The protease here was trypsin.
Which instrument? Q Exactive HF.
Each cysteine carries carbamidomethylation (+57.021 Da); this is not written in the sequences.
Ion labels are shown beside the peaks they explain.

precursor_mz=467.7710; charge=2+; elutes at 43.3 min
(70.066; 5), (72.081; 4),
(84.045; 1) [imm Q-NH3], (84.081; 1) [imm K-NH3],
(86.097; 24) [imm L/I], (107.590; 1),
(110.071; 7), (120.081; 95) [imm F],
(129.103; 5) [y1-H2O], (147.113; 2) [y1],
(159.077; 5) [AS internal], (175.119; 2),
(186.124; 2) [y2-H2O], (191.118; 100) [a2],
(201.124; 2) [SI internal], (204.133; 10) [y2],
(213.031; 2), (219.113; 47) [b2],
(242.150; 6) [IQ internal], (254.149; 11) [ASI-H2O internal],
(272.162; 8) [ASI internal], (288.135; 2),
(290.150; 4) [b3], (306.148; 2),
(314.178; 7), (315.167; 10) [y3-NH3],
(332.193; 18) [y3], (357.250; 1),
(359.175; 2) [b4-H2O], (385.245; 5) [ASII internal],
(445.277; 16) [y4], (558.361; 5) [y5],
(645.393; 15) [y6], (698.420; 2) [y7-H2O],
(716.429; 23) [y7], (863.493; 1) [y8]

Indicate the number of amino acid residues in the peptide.
Peptide length = 9 residues.

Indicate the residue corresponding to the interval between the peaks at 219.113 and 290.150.
The peaks are 71.037 apart, matching alanine (A) with residue mass 71.037.

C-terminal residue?
Lysine [K].

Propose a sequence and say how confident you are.
AFASIIQGK
How sure: firm
Other possibilities: none

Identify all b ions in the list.
b2 and b3.